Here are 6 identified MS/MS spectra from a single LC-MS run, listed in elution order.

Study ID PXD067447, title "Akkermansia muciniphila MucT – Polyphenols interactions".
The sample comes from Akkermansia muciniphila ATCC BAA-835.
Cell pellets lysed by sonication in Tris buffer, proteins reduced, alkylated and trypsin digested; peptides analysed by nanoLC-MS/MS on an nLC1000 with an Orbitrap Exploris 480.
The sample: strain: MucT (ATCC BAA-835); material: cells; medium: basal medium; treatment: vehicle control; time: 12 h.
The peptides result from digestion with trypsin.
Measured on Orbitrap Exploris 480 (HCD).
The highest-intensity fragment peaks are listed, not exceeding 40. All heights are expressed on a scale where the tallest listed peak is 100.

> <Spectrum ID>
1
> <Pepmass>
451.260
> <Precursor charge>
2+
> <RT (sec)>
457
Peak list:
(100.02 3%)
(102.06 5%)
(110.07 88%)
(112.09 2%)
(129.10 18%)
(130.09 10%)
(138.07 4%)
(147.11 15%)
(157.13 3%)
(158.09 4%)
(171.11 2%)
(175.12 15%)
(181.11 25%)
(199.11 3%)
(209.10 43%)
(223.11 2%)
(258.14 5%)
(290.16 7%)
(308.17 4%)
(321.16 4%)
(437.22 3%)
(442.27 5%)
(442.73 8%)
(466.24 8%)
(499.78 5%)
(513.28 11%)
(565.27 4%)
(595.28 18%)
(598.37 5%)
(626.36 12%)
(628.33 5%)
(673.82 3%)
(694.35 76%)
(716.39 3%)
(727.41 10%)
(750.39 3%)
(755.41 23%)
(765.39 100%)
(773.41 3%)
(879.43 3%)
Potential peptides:
- VARGELEK (confidence 0.90)
PTMs: none; Explained intensity: 21%; Bonds covered: 4 of 7; Protein match: Lipoprotein (Amuc_0897, B2UQJ5)
Annotated peaks:
mz,ion
102.06,Imm-E
112.09,Imm-R-NH3
129.10,y1-H2O
130.09,y1-NH3
147.11,y1
171.11,b2
258.14,y2-H2O
513.28,b5
598.37,a6
626.36,b6
727.41,a7
755.41,b7
Probable co-eluting peptide: HAVEQYR (2+), giving y1 175.12, b2 209.10, b3 308.17, b4 437.22, y3 466.24, b5 565.27, y4 595.28, y5 694.35, y6 765.39

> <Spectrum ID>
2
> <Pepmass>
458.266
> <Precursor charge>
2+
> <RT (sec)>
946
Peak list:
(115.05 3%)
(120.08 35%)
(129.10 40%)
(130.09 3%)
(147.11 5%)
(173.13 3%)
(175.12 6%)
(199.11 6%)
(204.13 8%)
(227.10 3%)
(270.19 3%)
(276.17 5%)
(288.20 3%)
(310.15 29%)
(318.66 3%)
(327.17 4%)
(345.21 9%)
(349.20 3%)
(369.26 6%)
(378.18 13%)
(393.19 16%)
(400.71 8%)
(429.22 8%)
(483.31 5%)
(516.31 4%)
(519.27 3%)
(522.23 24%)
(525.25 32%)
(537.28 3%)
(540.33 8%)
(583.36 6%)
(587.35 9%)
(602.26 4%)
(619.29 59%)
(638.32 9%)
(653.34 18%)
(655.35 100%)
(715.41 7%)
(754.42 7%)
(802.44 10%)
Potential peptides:
- ISQAVELR (confidence 0.90)
PTMs: none; Explained intensity: 9%; Bonds covered: 6 of 7; Protein match: Putative SAM-dependent methyltransferase (Amuc_1821, B2UN28)
Annotated peaks:
mz,ion
173.13,a2
175.12,y1
288.20,y2
349.20,y6-H2O++
516.31,y4
587.35,y5
715.41,y6
802.44,y7
Probable co-eluting peptide: RIVNGDVPESMR (3+), giving b2 270.19, b3 369.26, y3 393.19, b4 483.31, y4 522.23, b5 540.33, y5 619.29, b6 655.35, b7 754.42

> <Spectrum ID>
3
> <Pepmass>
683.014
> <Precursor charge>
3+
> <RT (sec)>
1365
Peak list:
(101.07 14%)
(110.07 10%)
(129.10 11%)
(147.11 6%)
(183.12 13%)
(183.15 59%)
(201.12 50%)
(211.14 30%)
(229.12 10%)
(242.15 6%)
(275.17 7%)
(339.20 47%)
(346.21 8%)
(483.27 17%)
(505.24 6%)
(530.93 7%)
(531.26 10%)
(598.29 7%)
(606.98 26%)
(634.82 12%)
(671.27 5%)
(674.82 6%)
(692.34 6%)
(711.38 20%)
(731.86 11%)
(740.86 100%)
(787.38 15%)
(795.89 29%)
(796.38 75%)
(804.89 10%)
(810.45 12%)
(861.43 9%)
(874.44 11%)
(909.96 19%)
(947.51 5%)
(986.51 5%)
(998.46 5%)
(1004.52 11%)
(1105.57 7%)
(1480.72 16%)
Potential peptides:
- EVPIQPDYTGHVLDHAGAK (confidence 0.99)
PTMs: none; Explained intensity: 89%; Bonds covered: 16 of 18; Protein match: Bifunctional protein PyrR (pyrR, B2ULR4)
Annotated peaks:
mz,ion
101.07,Imm-Q
110.07,Imm-H
129.10,y1-H2O
147.11,y1
183.15,int PI-CO
201.12,a2
211.14,int PI
229.12,b2
242.15,int IQ
275.17,y3
339.20,int PIQ
346.21,y4
483.27,y5
598.29,y6
606.98,y17+++
634.82,y12++
692.34,y13++
711.38,y7
731.86,y14-H2O++
740.86,y14++
795.89,y15-H2O++
796.38,y15-NH3++
804.89,y15++
810.45,y8
861.43,y16++
909.96,y17++
947.51,y9
1004.52,y10
1105.57,y11
1480.72,y14

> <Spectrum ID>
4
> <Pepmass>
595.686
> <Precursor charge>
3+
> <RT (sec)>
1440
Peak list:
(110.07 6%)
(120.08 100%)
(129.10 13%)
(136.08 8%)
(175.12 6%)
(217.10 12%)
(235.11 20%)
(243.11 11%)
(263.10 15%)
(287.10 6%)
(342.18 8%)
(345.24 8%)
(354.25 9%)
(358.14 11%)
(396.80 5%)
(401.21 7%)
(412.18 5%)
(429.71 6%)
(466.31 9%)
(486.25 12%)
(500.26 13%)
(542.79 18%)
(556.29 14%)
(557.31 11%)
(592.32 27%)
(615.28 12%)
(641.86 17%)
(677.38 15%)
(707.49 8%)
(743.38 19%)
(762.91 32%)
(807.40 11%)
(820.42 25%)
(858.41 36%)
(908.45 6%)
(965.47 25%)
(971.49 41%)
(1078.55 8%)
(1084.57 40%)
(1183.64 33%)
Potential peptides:
- RLPVKIIGTGSYVPER (confidence 0.90)
PTMs: none; Explained intensity: 15%; Bonds covered: 7 of 15; Protein match: Beta-ketoacyl-[acyl-carrier-protein] synthase III (fabH, B2UPJ0)
Annotated peaks:
mz,ion
136.08,Imm-Y
175.12,y1
345.24,b6-H2O++
354.25,b6++
401.21,y3
466.31,b4
707.49,b6
807.40,y7
908.45,y8
965.47,y9
1078.55,y10
Probable co-eluting peptide: FDGNAVVIIDKDNNPR (3+), giving b2 263.10, y4 500.26, y5 615.28, y6 743.38, y7 858.41, y8 971.49, y9 1084.57, y10 1183.64

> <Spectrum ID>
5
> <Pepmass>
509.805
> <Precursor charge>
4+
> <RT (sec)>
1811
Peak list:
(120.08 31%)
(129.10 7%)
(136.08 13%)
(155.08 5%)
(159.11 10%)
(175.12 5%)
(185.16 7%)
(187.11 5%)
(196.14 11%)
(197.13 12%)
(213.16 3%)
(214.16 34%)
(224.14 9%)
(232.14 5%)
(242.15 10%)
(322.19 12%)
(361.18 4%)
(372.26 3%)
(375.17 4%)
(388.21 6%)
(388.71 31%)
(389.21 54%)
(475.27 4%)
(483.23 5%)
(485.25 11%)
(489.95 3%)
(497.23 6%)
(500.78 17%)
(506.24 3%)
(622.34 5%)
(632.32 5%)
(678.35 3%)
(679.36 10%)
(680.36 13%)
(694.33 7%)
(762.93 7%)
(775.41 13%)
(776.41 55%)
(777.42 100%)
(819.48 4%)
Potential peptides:
- SVIVIGPELKLNQCGLPKK (confidence 0.90)
PTMs: none; Explained intensity: 10%; Bonds covered: 6 of 18; Protein match: DNA-directed RNA polymerase subunit beta' (rpoC, B2UQY1)
Annotated peaks:
mz,ion
129.10,y1-H2O
159.11,a2
187.11,b2
372.26,y3
489.95,y13+++
500.78,y9++
762.93,y14++
819.48,y15++

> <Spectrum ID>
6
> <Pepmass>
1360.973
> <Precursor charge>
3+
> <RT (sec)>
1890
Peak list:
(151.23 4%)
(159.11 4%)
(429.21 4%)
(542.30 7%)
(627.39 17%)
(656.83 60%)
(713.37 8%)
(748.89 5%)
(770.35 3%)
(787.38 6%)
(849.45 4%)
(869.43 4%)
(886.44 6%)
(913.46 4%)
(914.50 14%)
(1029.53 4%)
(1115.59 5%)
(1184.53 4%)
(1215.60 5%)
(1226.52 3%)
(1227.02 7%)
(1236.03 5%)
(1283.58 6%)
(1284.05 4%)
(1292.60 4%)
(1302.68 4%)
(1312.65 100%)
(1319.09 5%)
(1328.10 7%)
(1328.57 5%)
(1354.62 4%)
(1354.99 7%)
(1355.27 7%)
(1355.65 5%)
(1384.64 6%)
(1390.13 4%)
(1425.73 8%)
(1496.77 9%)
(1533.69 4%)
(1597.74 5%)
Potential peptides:
- SVQNLNMVKTW[Oxidation]SSCSSGEDADESIAIPGEDASEPVQRK (confidence 0.85)
PTMs: oxidation on W11; Explained intensity: 73%; Bonds covered: 13 of 37; Protein match: Uncharacterized protein (CXT95_07600, A0AAX0WLE2)
Annotated peaks:
mz,ion
159.11,a2
429.21,b4
542.30,b5
627.39,y5
656.83,y12++
713.37,y13++
748.89,y14++
770.35,b7-NH3
787.38,b7
886.44,b8
913.46,y17++
914.50,y8
1029.53,y9
1115.59,b10
1215.60,y11
1284.05,b24-H2O++
1312.65,y12
1425.73,y13
1496.77,y14